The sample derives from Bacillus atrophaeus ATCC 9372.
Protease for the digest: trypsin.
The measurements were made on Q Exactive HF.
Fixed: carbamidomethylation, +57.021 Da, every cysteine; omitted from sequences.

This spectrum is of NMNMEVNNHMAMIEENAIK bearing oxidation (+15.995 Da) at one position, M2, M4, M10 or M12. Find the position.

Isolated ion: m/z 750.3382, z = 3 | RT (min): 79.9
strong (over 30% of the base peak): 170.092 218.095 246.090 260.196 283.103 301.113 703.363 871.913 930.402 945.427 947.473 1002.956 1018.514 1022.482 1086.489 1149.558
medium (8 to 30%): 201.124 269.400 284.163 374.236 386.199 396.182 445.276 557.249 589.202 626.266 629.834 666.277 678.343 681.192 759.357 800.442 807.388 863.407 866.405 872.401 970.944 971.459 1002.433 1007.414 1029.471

On the basis of b2 at 246.090, y16++ at 945.427 and y17++ at 1002.433, the site that fits is M4, not M2. Evidence: y14++ at 807.388, y15++ at 871.913 and y10 at 1149.558. Fits M4. Does not fit M10. The fragment evidence, y8 at 947.473, y9 at 1018.514 and y10 at 1149.558, agrees with M4 but not with M12. The modification resides on M4; written in full, NMNM(+15.99)EVNNHMAMIEENAIK.

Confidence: fairly high
Fragment assignments:
a2 218.095
b2 246.090
y2 260.196
y4 445.276
y6 703.363
y14++ 807.388
y15-NH3++ 863.407
y15++ 871.913
y16++ 945.427
y8 947.473
y17++ 1002.433
y9 1018.514
y10 1149.558